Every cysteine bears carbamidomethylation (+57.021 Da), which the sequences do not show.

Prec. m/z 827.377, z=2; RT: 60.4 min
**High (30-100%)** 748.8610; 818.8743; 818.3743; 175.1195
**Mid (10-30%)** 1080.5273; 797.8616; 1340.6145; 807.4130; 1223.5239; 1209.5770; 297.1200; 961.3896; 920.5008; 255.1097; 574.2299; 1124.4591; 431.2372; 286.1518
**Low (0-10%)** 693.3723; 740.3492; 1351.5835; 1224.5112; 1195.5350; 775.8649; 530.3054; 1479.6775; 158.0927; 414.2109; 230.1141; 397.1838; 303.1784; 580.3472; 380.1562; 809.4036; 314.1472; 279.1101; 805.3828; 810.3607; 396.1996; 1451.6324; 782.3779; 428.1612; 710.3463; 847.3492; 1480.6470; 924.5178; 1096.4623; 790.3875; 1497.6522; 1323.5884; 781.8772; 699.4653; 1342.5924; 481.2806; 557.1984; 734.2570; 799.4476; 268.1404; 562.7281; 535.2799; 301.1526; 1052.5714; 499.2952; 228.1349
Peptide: [Acetyl]-DRMECLNYVQQR (prob. 90%)
Mods: acetylation on the N-terminus
Calculated monoisotopic mass: 1652.7399 Da
Bond coverage: 11 of 11
Protein's organism: Bombyx mori
Measured neutral mass: 1652.739 Da
Peaks accounted for: 158.09 -> y1-NH3 | 175.12 -> y1 | 228.13 -> internal LN | 286.15 -> a2 | 297.12 -> b2-NH3 | 303.18 -> y2 | 314.15 -> b2 | 414.21 -> y3-NH3 | 428.16 -> b3-NH3 | 431.24 -> y3 | 530.31 -> y4 | 557.20 -> b4-NH3 | 562.73 -> b8 2+ | 574.23 -> b4 | 693.37 -> y5 | 734.26 -> b5 | 740.35 -> y11-NH3 2+ | 748.86 -> y11 2+ | 790.39 -> y6-NH3 | 807.41 -> y6 | 818.37 -> precursor-H2O 2+ | 818.87 -> precursor-NH3 2+ | 847.35 -> b6 | 920.50 -> y7 | 961.39 -> b7 | 1080.53 -> y8 | 1096.46 -> a8 | 1124.46 -> b8 | 1195.54 -> a9 | 1209.58 -> y9 | 1223.52 -> b9 | 1323.59 -> y10-NH3 | 1340.61 -> y10 | 1351.58 -> b10 | 1479.68 -> y11-NH3

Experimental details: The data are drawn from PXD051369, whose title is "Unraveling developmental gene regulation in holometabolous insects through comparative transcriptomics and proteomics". This sample is of Bombyx mori origin. Conditions of this sample: material: whole animal; time: pupa, day 3 post-pupation; stage: pupa. Proteins were proteolysed with trypsin. Fragmentation was carried out by HCD, with Orbitrap Exploris 480 as the instrument.